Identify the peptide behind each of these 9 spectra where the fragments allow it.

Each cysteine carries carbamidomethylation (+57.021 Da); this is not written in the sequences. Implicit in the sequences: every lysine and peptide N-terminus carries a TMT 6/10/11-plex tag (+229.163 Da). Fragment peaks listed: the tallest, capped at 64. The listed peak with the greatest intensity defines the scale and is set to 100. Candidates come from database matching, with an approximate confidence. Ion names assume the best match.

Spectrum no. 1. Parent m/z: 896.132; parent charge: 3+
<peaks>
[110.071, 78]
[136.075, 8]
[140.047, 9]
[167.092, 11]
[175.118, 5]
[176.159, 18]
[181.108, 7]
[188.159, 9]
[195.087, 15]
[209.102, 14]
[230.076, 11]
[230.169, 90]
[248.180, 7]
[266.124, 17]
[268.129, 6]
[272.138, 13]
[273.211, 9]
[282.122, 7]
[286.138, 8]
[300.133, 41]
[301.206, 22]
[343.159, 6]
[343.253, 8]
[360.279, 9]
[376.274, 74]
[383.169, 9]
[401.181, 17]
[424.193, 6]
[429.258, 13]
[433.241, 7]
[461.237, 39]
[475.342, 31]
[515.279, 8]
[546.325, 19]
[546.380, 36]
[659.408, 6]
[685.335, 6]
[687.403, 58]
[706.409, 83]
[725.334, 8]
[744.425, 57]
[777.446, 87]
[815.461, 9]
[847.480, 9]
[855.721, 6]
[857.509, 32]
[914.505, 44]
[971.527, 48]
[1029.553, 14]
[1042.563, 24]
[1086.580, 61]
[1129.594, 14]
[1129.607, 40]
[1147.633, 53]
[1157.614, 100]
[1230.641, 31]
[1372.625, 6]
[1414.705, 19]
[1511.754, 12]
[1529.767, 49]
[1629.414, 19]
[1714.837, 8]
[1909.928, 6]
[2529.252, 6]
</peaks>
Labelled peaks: 376.274 (y1) | 475.342 (y2) | 546.380 (y3) | 706.409 (y4) | 777.446 (y5) | 914.505 (y6) | 971.527 (y7) | 1042.563 (y8) | 1129.594 (y9) | 1230.641 (y10) | 1529.767 (y12) | 1714.837 (y15) | 301.206 (b1) | 461.237 (b2) | 687.403 (b4) | 744.425 (b5) | 857.509 (b6) | 1029.553 (b8) | 1086.580 (b9) | 1157.614 (b10) | 1909.928 (b17) | 1414.705 (y11-H2O) | 1511.754 (y12-H2O) | 273.211 (a1) | 433.241 (a2) | 546.325 (a3) | 659.408 (a4) | 167.092 (int(GH-CO)) | 181.108 (int(HA-CO)) | 195.087 (int(GH)) | 209.102 (int(HA)) | 230.076 (int(DGG)) | 266.124 (int(AGH)) | 272.138 (int(PW(+15.99)-CO)) | 286.138 (int(GLD)) | 300.133 (int(PW(+15.99))) | 343.159 (int(GLDG)) | 383.169 (int(PW(+15.99)T-H2O)) | 401.181 (int(PW(+15.99)T)) | 110.071 (immonium H) | 230.169 (intact tag)
Potential peptides:
  ACIIGLDGGAPW(+15.99)TSAGHACAVK [about even]
  ACIIGLDGGAP(+15.99)WTSAGHACAVK [less likely]

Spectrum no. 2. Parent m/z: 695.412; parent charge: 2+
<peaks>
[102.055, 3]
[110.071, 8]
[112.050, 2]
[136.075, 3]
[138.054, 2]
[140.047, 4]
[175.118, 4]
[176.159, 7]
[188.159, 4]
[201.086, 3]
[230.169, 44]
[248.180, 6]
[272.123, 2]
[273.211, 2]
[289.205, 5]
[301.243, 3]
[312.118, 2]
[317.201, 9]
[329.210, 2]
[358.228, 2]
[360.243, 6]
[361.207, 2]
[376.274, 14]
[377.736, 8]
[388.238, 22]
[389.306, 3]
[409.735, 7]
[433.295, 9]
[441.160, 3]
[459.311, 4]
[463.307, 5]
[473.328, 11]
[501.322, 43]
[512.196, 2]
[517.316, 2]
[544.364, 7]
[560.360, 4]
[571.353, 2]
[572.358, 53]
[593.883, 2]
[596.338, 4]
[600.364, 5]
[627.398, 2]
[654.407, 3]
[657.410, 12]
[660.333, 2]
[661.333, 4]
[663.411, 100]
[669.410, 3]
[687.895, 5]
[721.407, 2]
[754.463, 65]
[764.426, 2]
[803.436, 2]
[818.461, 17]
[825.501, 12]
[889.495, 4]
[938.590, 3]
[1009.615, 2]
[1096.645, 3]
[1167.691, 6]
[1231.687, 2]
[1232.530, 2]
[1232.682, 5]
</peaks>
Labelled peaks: 376.274 (y1) | 721.407 (y4) | 361.207 (y4++) | 818.461 (y5) | 409.735 (y5++) | 889.495 (y6) | 317.201 (b1) | 388.238 (b2) | 501.322 (b3) | 572.358 (b4) | 669.410 (b5) | 459.311 (y2-CH4SO) | 560.360 (y3-CH4SO) | 657.410 (y4-CH4SO) | 329.210 (y4-CH4SO++) | 754.463 (y5-CH4SO) | 377.736 (y5-CH4SO++) | 825.501 (y6-CH4SO) | 1009.615 (y8-CH4SO) | 289.205 (a1) | 360.243 (a2) | 473.328 (a3) | 544.364 (a4) | 663.411 (parent-CH4SO++) | 230.169 (intact tag)
Potential peptides:
  SALAPPTM(+15.99)K [highly likely]
  SALAPP(+15.99)TMK [less likely]
Mods: oxidation on M8; Termini: one end was not made by the enzyme

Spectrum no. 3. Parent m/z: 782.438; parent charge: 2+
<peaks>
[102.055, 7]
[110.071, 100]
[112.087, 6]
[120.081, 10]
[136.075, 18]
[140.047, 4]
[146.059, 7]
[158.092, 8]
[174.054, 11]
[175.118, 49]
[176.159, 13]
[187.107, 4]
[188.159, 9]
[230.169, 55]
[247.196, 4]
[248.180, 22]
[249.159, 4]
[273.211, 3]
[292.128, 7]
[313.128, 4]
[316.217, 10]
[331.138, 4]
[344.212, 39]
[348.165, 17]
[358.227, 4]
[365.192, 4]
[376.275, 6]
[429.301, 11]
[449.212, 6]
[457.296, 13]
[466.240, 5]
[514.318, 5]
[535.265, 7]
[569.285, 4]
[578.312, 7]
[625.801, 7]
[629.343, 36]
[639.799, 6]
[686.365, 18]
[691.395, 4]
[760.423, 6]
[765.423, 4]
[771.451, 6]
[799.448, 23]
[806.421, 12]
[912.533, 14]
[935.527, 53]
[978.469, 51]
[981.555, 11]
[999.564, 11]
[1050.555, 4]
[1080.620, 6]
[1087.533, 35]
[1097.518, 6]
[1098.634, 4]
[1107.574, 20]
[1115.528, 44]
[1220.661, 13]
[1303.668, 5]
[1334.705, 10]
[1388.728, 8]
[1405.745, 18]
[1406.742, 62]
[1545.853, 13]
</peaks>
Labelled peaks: 175.118 (y1) | 365.192 (y2) | 466.240 (y3) | 765.423 (y6) | 935.527 (y8) | 1050.555 (y9) | 1107.574 (y10) | 1220.661 (y11) | 344.212 (b1) | 457.296 (b2) | 514.318 (b3) | 629.343 (b4) | 686.365 (b5) | 799.448 (b6) | 912.533 (b7) | 999.564 (b8) | 1098.634 (b9) | 158.092 (y1-NH3) | 348.165 (y2-NH3) | 449.212 (y3-NH3) | 981.555 (b8-H2O) | 1080.620 (b9-H2O) | 316.217 (a1) | 429.301 (a2) | 771.451 (a6) | 112.087 (immonium R-NH3) | 230.169 (intact tag)
Potential peptides:
  NLGDGLLSVTW(+3.99)R [highly likely]
Mods: oxidation to kynurenine on W11; Organism: Nematostella vectensis

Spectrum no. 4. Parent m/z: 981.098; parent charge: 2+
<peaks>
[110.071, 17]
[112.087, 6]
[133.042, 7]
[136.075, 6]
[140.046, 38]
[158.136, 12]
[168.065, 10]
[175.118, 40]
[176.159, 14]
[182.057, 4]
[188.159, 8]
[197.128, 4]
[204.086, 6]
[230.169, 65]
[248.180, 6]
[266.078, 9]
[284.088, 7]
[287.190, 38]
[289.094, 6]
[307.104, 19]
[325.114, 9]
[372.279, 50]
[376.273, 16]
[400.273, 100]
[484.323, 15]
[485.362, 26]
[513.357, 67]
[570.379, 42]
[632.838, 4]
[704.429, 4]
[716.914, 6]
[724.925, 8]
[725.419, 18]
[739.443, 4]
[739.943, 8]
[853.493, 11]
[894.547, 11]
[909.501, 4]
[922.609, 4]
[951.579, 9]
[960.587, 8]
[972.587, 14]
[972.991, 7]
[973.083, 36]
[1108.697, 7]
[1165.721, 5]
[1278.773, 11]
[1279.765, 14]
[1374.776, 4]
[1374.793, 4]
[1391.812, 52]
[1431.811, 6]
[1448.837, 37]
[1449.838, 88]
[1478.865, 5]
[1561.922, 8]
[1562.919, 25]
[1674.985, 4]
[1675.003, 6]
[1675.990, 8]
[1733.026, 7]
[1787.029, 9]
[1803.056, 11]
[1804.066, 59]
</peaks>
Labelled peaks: 175.118 (y1) | 484.323 (y4) | 1108.697 (y8) | 1165.721 (y9) | 1278.773 (y10) | 1391.812 (y11) | 1448.837 (y12) | 724.925 (y12++) | 1561.922 (y13) | 1675.003 (y14) | 287.190 (b1) | 400.273 (b2) | 513.357 (b3) | 570.379 (b4) | 853.493 (b7) | 739.443 (b11++) | 1374.793 (y11-NH3) | 1431.811 (y12-NH3) | 372.279 (a2) | 485.362 (a3) | 972.587 (parent-NH3++) | 197.128 (int(PV)) | 112.087 (immonium R-NH3) | 230.169 (intact tag) | 1279.765 (y10 13C)
Potential peptides:
  GLIGP(+15.99)P(+15.99)GPP(+15.99)GKPVIR [more likely than not]

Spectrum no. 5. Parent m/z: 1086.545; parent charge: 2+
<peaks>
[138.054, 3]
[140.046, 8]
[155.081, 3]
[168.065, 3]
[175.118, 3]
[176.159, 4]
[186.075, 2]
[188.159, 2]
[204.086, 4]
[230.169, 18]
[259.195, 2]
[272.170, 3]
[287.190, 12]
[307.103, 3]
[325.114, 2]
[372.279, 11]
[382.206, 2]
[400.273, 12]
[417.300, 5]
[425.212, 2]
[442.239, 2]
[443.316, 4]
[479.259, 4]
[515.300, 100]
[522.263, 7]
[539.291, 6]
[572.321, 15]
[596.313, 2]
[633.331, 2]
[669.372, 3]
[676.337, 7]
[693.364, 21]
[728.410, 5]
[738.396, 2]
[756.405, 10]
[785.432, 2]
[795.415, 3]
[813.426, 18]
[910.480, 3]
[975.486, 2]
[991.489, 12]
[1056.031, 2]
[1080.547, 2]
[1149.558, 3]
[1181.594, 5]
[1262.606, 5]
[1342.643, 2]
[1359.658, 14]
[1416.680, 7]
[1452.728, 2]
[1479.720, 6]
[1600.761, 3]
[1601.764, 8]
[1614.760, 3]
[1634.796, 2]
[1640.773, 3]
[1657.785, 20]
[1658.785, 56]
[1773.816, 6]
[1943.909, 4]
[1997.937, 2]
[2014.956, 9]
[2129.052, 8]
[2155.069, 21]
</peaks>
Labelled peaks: 175.118 (y1) | 272.170 (y2) | 442.239 (y4) | 539.291 (y5) | 596.313 (y6) | 693.364 (y7) | 991.489 (y10) | 1149.558 (y12) | 1262.606 (y13) | 1359.658 (y14) | 1416.680 (y15) | 1600.761 (y17) | 1657.785 (y18) | 287.190 (b1) | 400.273 (b2) | 515.300 (b3) | 572.321 (b4) | 669.372 (b5) | 756.405 (b6) | 813.426 (b7) | 910.480 (b8) | 1080.547 (b10) | 1181.594 (b11) | 1479.720 (b14) | 425.212 (y4-NH3) | 522.263 (y5-NH3) | 676.337 (y7-NH3) | 1342.643 (y14-NH3) | 738.396 (b6-H2O) | 795.415 (b7-H2O) | 259.195 (a1) | 372.279 (a2) | 728.410 (a6) | 785.432 (a7) | 155.081 (int(GP)) | 230.169 (intact tag)
Potential peptides:
  GLDGPSGPP(+15.99)GTP(+15.99)GQPGPP(+15.99)GPR [more likely than not]

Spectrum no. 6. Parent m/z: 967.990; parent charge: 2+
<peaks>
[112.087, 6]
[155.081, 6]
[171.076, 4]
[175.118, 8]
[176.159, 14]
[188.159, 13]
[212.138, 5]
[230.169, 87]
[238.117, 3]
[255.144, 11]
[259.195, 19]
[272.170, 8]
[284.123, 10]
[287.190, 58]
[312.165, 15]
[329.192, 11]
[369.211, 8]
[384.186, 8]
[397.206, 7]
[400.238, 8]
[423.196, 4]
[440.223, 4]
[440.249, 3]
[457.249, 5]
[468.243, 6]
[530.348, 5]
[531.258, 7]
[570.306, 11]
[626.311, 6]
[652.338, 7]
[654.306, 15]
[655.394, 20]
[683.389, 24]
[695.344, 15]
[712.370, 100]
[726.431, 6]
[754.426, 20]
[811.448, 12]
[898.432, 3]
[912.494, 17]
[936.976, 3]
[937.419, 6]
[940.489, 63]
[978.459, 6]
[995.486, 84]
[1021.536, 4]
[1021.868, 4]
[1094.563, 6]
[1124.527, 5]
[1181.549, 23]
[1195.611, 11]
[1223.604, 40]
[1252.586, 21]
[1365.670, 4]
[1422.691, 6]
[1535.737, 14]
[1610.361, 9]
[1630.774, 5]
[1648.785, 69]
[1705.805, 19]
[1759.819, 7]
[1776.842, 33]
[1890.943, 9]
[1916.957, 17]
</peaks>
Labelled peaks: 175.118 (y1) | 272.170 (y2) | 329.192 (y3) | 457.249 (y4) | 712.370 (y7) | 898.432 (y9) | 995.486 (y10) | 1124.527 (y11) | 1181.549 (y12) | 1252.586 (y13) | 1365.670 (y14) | 1422.691 (y15) | 1535.737 (y16) | 1648.785 (y17) | 287.190 (b1) | 400.238 (b2) | 570.306 (b4) | 683.389 (b5) | 754.426 (b6) | 811.448 (b7) | 940.489 (b8) | 1094.563 (b10) | 1223.604 (b11) | 255.144 (y2-NH3) | 312.165 (y3-NH3) | 440.223 (y4-NH3) | 695.344 (y7-NH3) | 978.459 (y10-NH3) | 1630.774 (y17-H2O) | 259.195 (a1) | 655.394 (a5) | 726.431 (a6) | 912.494 (a8) | 1195.611 (a11) | 155.081 (int(PG)) | 171.076 (int(P(+15.99)G)) | 284.123 (int(P(+15.99)P(+15.99)G)) | 384.186 (int(PGTQ)) | 397.206 (int(P(+15.99)P(+15.99)GL)) | 468.243 (int(P(+15.99)P(+15.99)GLA)) | 112.087 (immonium R-NH3) | 230.169 (intact tag)
Potential peptides:
  GP(+15.99)P(+15.99)GLAGEPGEPGTQGPR [highly likely]
Mods: oxidation on P2 and oxidation on P3; Organism: Nematostella vectensis

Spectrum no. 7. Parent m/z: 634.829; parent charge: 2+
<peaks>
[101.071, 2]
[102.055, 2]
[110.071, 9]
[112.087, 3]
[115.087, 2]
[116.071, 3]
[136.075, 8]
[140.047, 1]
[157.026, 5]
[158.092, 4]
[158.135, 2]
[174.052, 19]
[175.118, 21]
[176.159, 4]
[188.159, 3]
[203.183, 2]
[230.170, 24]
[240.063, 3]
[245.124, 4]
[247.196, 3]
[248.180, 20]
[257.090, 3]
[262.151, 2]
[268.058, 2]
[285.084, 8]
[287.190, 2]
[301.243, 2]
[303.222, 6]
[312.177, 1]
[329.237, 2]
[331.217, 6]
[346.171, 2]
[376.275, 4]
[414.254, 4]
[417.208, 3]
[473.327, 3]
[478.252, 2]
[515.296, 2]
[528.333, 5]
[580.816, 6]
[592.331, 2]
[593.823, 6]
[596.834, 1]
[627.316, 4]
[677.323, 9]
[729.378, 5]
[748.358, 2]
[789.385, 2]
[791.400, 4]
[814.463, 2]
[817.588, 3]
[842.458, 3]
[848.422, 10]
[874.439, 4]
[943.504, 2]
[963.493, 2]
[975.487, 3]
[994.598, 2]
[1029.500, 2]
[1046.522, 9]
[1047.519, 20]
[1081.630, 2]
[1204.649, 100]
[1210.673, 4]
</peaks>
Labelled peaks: 175.118 (y1) | 262.151 (y2) | 791.400 (y6) | 331.217 (b1) | 478.252 (b2) | 158.092 (y1-NH3) | 245.124 (y2-NH3) | 346.171 (y3-NH3) | 677.323 (y5-NH3) | 874.439 (y7-CH4SO) | 414.254 (b2-CH4SO) | 729.378 (b4-CH4SO) | 842.458 (b5-CH4SO) | 943.504 (b6-CH4SO) | 303.222 (a1) | 112.087 (immonium R-NH3) | 230.170 (intact tag)
Potential peptides:
  TM(+15.99)PW(+31.99)LTSR [about even]

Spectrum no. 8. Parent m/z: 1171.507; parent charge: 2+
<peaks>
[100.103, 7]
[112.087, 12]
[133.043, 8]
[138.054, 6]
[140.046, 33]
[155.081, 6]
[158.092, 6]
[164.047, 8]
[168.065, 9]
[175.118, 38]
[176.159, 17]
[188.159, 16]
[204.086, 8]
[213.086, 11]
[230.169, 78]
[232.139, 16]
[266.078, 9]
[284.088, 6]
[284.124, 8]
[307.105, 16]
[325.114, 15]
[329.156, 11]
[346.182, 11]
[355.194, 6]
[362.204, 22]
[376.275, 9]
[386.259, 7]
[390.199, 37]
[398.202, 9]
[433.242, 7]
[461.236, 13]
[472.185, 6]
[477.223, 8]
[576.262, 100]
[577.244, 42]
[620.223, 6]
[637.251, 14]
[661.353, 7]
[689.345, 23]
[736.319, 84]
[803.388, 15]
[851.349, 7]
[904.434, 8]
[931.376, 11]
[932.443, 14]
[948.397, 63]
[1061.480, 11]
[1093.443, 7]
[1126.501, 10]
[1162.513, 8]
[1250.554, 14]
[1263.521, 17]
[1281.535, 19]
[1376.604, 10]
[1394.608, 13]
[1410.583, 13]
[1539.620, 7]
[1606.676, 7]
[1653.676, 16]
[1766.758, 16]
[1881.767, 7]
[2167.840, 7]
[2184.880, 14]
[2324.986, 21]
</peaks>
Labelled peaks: none
Potential peptides: no peptide assigned

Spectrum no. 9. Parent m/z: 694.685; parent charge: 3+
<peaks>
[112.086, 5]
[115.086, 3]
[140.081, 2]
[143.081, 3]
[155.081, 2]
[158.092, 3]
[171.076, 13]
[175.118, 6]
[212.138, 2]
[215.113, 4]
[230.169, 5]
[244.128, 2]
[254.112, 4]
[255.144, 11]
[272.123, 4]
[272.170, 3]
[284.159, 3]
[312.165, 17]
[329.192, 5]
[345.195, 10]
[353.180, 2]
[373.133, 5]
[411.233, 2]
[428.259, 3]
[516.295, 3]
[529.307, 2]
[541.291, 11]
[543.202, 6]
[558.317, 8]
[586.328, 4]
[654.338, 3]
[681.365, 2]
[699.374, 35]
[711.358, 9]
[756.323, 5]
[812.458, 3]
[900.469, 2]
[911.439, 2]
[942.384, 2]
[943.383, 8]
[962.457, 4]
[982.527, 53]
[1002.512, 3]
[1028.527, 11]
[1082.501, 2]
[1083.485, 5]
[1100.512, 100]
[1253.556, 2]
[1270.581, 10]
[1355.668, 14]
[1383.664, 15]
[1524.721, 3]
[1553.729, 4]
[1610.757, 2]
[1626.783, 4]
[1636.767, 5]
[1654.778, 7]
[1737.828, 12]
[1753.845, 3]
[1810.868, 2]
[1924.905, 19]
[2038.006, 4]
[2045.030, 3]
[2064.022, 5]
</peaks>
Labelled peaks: 175.118 (y1) | 272.170 (y2) | 329.192 (y3) | 428.259 (y4) | 529.307 (y5) | 586.328 (y6) | 699.374 (y7) | 812.458 (y8) | 982.527 (y10) | 1524.721 (y16) | 1737.828 (y18) | 345.195 (b1) | 558.317 (b3) | 1100.512 (b9) | 1270.581 (b11) | 1383.664 (b12) | 1553.729 (b14) | 1654.778 (b15) | 1753.845 (b16) | 1810.868 (b17) | 158.092 (y1-NH3) | 255.144 (y2-NH3) | 312.165 (y3-NH3) | 411.233 (y4-NH3) | 681.365 (y7-H2O) | 541.291 (b3-NH3) | 654.338 (b4-NH3) | 711.358 (b5-NH3) | 911.439 (b7-NH3) | 1082.501 (b9-H2O) | 1083.485 (b9-NH3) | 1253.556 (b11-NH3) | 1636.767 (b15-H2O) | 1355.668 (a12) | 1626.783 (a15) | 143.081 (int(P(+15.99)G-CO)) | 155.081 (int(GP)) | 171.076 (int(P(+15.99)G)) | 254.112 (int(P(+15.99)GT-H2O)) | 272.123 (int(P(+15.99)GT)) | 284.159 (int(P(+15.99)GL)) | 373.133 (int(P(+15.99)SGD)) | 543.202 (int(P(+15.99)GP(+15.99)SGD)) | 112.086 (immonium R-NH3) | 230.169 (intact tag)
Potential peptides:
  DGRP(+15.99)GP(+15.99)SGDP(+15.99)GLP(+15.99)GTVGPR [more likely than not]

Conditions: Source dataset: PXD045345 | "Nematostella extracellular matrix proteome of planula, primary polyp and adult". Organism of origin: Nematostella vectensis. Peptides were generated by digestion with trypsin. Which instrument? Q Exactive.